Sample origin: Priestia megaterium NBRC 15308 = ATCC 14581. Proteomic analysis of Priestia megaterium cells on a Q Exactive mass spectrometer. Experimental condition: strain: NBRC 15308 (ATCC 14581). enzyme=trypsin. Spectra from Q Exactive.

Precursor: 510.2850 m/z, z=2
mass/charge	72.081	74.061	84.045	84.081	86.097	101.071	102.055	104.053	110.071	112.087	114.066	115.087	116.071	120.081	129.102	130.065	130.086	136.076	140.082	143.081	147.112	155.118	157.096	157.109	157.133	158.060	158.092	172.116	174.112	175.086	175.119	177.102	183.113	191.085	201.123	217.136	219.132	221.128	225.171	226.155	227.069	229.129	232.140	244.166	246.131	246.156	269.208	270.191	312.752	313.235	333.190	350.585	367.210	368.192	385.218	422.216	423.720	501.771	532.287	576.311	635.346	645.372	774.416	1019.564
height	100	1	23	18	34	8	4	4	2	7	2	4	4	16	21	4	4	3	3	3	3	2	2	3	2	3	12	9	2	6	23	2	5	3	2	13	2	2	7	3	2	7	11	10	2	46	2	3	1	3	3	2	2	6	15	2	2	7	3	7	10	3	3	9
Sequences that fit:
- RLDFIEAR (confident, 99%)
Molecular formula: C45H74N14O13 | Monoisotopic mass: 1018.5560 Da | Share of listed intensity explained: 45% | Bond coverage: 6 of 7 | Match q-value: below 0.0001 | From protein: DNA repair protein RecN (recN, A0A0B6AKN6) | Protein's organism: Priestia megaterium | Measured neutral mass: 1018.555 Da | Order not shown by the fragments: R1-L2
Peak annotations: 175.119 y1+, 246.156 y2+, 635.346 y5+, 270.191 b2+, 385.218 b3+, 532.287 b4+, 645.372 b5+, 774.416 b6+, 157.109 y1-H2O+, 158.092 y1-NH3+, 229.129 y2-NH3+, 423.720 y7-NH3++, 367.210 b3-H2O+, 368.192 b3-NH3+, 501.771 parent-NH3++, 1019.564 parent+, 84.045 immonium E-H2O, 86.097 immonium L/I, 102.055 immonium E, 112.087 immonium R-NH3, 120.081 immonium F